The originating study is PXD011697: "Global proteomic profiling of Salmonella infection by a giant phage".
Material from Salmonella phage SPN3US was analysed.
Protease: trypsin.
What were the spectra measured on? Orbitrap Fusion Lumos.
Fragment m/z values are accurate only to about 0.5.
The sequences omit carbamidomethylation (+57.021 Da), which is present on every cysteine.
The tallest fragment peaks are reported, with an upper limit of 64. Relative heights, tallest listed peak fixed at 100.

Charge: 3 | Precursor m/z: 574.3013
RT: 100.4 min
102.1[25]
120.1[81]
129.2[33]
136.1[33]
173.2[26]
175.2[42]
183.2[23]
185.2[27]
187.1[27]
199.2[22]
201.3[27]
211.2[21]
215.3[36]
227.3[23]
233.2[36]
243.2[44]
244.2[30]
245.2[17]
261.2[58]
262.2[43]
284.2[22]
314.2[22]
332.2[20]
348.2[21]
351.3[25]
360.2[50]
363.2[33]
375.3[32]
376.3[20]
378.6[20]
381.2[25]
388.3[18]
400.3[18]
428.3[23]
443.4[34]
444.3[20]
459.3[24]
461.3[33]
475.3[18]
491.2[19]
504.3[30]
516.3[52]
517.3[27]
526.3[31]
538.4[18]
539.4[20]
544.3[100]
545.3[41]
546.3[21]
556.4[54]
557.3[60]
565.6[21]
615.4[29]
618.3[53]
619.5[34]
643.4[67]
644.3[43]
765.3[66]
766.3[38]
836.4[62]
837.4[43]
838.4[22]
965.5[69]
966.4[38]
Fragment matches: 175.2 (y1) | 262.2 (y2) | 375.3 (y3) | 504.3 (y4) | 618.3 (y5) | 765.3 (y6) | 836.4 (y7) | 965.5 (y8) | 284.2 (b3) | 381.2 (b4) | 544.3 (b5) | 643.4 (b6) | 378.6 (b7^2+) | 443.4 (b8^2+) | 363.2 (b4-H2O) | 526.3 (b5-H2O) | 615.4 (a6) | 120.1 (imm. F) | 136.1 (imm. Y) | 545.3 (b5 M+1) | 766.3 (y6 M+1) | 837.4 (y7 M+1) | 966.4 (y8 M+1)
Best match: [Delta:H(2)C(2)]-IGSPYVIEAFNELSR, probability 0.90
Mods: an acetaldehyde adduct on the N-terminus; Calculated mass: 1719.8832 Da; Matched intensity: 47%; Neutral mass: 1719.882 Da